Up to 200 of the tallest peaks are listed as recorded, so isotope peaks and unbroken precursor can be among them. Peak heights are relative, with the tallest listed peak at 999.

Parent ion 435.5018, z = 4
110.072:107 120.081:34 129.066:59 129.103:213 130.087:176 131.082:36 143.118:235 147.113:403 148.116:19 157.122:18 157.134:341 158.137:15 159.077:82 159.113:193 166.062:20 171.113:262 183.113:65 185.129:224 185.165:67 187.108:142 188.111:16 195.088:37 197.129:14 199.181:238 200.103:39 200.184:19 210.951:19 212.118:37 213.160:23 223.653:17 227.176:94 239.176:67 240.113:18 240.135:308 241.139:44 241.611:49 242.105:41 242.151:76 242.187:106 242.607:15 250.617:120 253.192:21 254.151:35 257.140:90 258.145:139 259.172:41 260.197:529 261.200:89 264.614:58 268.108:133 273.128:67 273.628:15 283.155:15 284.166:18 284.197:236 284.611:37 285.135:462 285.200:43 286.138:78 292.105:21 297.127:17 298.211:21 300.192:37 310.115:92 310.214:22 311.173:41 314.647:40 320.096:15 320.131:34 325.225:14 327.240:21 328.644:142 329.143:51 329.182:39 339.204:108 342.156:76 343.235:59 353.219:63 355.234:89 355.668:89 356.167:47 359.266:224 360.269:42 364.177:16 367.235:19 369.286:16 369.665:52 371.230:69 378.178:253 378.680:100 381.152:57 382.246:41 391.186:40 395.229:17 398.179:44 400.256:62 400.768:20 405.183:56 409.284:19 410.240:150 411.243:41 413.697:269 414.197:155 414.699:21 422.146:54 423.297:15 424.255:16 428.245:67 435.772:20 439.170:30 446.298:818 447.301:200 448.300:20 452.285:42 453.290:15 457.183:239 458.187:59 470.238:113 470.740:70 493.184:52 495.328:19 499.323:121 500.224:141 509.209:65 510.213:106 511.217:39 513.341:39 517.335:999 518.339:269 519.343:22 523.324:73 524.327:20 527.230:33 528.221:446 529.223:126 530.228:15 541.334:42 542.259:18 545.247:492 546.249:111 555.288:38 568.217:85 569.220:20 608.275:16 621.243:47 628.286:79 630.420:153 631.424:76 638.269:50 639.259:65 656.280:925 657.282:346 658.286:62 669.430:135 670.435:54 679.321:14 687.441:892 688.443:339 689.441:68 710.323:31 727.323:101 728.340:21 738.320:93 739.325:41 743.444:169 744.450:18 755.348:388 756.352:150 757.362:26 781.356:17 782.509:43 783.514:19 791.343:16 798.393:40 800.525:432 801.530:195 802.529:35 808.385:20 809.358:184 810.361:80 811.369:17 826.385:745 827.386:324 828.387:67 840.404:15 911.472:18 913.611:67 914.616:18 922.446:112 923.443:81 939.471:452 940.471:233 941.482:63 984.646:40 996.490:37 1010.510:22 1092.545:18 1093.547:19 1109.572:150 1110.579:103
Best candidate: FHGDAQVALLGLASVIK (prob. 0.99)
Modifications: none | Chemical formula: C80H131N21O22 | Share of listed intensity explained: 83% | Bonds covered: 15 of 16 | Protein's organism: Homo sapiens
Peaks accounted for:
- imm(H), 110.07
- imm(F), 120.08
- y1-H2O, 129.10
- y1-NH3, 130.09
- internal AS-CO, 131.08
- internal VA-CO, 143.12
- y1, 147.11
- y1 iso1, 148.12
- internal AL-CO, 157.13
- internal AL-CO iso1, 158.14
- internal AS, 159.08
- internal SV-CO, 159.11
- internal VA, 171.11
- internal AL, 185.13
- internal VI-CO, 185.17
- internal SV, 187.11
- internal SV iso1, 188.11
- internal HG, 195.09
- internal LL-CO, 199.18
- internal AQ, 200.10
- internal LL-CO iso1, 200.18
- internal VI, 213.16
- y4^2, 223.65
- internal LL, 227.18
- internal ASV-H2O, 240.14
- internal ASV-H2O iso1, 241.14
- internal GLA, 242.15
- y2-H2O, 242.19
- a2, 257.14
- internal ASV, 258.15
- y5^2, 259.17
- y2, 260.20
- y2 iso1, 261.20
- b5^2, 264.61
- internal VAL, 284.20
- b2, 285.14
- internal VAL iso1, 285.20
- b2 iso1, 286.14
- internal ALL, 298.21
- internal SVI, 300.19
- internal HGD, 310.12
- b6-NH3^2, 320.13
- b6^2, 328.64
- b6^2 iso1, 329.14
- internal GLAS, 329.18
- b3, 342.16
- internal ALLG, 355.23
- y3, 359.27
- y3 iso1, 360.27
- b7-NH3^2, 369.67
- internal LASV, 371.23
- b7^2, 378.18
- b7^2 iso1, 378.68
- internal HGDA, 381.15
- y8^2, 400.77
- b8-NH3^2, 405.18
- b8^2, 413.70
- internal DAQV, 414.20
- b4-H2O, 439.17
- y4, 446.30
- y4 iso1, 447.30
- y4 iso2, 448.30
- b4, 457.18
- b4 iso1, 458.19
- b9^2, 470.24
- b9^2 iso1, 470.74
- y5-H2O, 499.32
- a5, 500.22
- b5-H2O, 510.21
- b5-H2O iso1, 511.22
- y5, 517.34
- y5 iso1, 518.34
- y5 iso2, 519.34
- b5, 528.22
- b5 iso1, 529.22
- b5 iso2, 530.23
- b11^2, 555.29
- a6, 628.29
- y6, 630.42
- y6 iso1, 631.42
- b6-H2O, 638.27
- b6-NH3, 639.26
- b6, 656.28
- b6 iso1, 657.28
- b6 iso2, 658.29
- y7-H2O, 669.43
- y7-H2O iso1, 670.44
- y7, 687.44
- y7 iso1, 688.44
- y7 iso2, 689.44
- b7-NH3, 738.32
- b7-NH3 iso1, 739.33
- b7, 755.35
- b7 iso1, 756.35
- b7 iso2, 757.36
- y8-H2O, 782.51
- y8-H2O iso1, 783.51
- a8, 798.39
- y8, 800.53
- y8 iso1, 801.53
- y8 iso2, 802.53
- b8-NH3, 809.36
- b8-NH3 iso1, 810.36
- b8-NH3 iso2, 811.37
- b8, 826.39
- b8 iso1, 827.39
- b8 iso2, 828.39
- a9, 911.47
- y9, 913.61
- y9 iso1, 914.62
- b9-NH3, 922.45
- b9-NH3 iso1, 923.44
- b9, 939.47
- b9 iso1, 940.47
- b9 iso2, 941.48
- y10, 984.65
- b11-NH3, 1092.55
- b11-NH3 iso1, 1093.55
- b11, 1109.57
- b11 iso1, 1110.58

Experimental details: Sample from Homo sapiens. The proteins underwent trypsin digestion. Ion dissociation was performed by HCD.